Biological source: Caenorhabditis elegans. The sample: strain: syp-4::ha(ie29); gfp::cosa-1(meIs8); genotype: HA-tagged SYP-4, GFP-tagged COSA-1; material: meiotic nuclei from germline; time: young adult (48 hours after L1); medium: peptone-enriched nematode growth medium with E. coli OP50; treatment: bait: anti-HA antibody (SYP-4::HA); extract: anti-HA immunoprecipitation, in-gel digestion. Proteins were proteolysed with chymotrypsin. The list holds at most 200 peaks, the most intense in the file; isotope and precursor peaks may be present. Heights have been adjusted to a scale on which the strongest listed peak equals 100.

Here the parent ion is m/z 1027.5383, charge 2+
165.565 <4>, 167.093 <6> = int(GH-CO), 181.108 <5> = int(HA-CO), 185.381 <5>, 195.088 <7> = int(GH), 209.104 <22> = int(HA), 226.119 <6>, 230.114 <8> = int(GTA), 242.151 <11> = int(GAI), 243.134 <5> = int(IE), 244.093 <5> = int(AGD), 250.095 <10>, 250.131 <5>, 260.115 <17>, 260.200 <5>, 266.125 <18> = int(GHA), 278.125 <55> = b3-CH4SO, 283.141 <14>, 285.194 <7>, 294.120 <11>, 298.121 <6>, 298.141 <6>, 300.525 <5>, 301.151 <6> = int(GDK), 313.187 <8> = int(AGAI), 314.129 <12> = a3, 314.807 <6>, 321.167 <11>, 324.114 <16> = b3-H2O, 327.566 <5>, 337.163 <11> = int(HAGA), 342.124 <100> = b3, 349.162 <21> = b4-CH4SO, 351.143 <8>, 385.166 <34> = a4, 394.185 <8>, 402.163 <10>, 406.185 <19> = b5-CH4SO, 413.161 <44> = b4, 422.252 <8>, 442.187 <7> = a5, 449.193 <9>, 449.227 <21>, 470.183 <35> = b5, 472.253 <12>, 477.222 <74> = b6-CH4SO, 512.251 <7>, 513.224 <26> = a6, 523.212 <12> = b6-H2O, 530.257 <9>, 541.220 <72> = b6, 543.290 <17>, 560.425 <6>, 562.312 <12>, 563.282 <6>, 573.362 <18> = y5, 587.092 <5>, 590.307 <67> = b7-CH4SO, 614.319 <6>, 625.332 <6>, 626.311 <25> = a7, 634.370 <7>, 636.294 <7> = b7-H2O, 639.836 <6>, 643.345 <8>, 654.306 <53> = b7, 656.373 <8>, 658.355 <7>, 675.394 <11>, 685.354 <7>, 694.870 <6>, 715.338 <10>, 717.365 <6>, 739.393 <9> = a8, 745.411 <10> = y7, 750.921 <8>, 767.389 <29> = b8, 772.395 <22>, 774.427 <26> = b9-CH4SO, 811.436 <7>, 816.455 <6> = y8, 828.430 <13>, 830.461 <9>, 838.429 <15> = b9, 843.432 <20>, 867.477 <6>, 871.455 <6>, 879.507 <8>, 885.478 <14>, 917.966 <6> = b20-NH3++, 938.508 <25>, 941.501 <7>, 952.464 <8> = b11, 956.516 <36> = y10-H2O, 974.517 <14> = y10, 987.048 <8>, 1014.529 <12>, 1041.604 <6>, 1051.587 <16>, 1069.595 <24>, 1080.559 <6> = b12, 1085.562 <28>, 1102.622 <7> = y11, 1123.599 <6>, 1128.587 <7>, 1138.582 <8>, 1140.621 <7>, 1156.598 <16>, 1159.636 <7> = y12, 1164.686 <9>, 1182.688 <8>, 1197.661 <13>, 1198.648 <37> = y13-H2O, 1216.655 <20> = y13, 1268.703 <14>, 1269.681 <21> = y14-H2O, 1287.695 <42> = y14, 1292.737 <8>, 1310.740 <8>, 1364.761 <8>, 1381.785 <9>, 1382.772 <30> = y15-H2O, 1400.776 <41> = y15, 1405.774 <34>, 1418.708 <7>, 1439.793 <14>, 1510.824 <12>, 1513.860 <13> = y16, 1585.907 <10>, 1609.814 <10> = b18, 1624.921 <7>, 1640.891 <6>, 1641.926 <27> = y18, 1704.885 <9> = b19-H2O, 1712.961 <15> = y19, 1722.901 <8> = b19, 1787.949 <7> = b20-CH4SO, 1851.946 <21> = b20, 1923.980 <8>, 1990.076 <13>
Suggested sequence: M[Oxidation]GHAGAIIAGGKGTAGDKIEAL
Confidence: 0.99
Formula: C87H148N26O29S; Monoisotopic mass: 2053.0626 Da; Matched intensity: 61%; Bond coverage: 16 of 21; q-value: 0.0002; Protein match: Succinate--CoA ligase [ADP/GDP-forming] subunit alpha, mitochondrial (sucl-2, O02642); Position in protein: 276-297; Organism: Caenorhabditis elegans; Neutral mass: 2053.062 Da; Peptide ends: one end was not made by the enzyme; Stretches of unproven order: M1-H3, G13-T14, G16-D17, A21-L22